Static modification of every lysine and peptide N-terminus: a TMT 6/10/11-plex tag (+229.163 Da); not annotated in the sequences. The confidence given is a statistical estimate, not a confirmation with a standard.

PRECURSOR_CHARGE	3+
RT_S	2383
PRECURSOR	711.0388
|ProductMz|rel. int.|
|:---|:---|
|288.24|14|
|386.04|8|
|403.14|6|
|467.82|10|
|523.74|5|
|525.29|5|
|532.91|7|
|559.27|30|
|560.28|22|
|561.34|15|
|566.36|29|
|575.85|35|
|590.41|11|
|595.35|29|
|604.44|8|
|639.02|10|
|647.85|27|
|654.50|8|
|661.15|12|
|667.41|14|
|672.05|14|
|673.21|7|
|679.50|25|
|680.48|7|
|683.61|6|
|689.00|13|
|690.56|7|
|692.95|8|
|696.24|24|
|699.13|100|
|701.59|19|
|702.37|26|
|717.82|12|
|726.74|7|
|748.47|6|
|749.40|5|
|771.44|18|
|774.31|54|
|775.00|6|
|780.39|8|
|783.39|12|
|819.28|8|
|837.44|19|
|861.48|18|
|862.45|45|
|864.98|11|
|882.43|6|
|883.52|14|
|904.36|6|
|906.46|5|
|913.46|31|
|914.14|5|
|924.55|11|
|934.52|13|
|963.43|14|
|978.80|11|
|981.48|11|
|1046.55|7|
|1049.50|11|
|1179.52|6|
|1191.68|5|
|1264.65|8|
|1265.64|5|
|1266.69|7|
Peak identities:
* 288.24 = y2
* 403.14 = y3
* 566.36 = y4
* 679.50 = y5
* 780.39 = y6
* 837.44 = y7
* 924.55 = y8
* 981.48 = y9
* 771.44 = b5
* 934.52 = b6
* 467.82 = b6++
* 1049.50 = b7
* 575.85 = b8++
* 604.44 = b9++
* 647.85 = b10++
* 783.39 = b13++
* 864.98 = b14++
* 532.91 = y10-H2O++
* 590.41 = y11-H2O++
* 672.05 = y12-H2O++
* 595.35 = b9-H2O++
* 639.02 = b10-H2O++
* 667.41 = b11-H2O++
* 717.82 = b12-H2O++
* 774.31 = b13-H2O++
* 913.46 = b15-H2O++
* 680.48 = y5 13C
Best match: AM[Oxidation]LPLYDTGSGTIYDLR (firm)
PTMs: oxidation on M2
Theoretical neutral mass: 2130.0870 Da
Error: +3.6 ppm
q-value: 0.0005
Organism: Homo sapiens
Order not shown by the fragments: A1-L5, L16-R17

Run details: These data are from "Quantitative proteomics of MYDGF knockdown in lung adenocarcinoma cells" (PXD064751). The sample comes from Homo sapiens. Cleavage enzyme: trypsin. MS2 spectra: CID, acquired on Orbitrap Fusion Lumos. Low-resolution MS/MS; allow 0.5 m/z on fragment masses.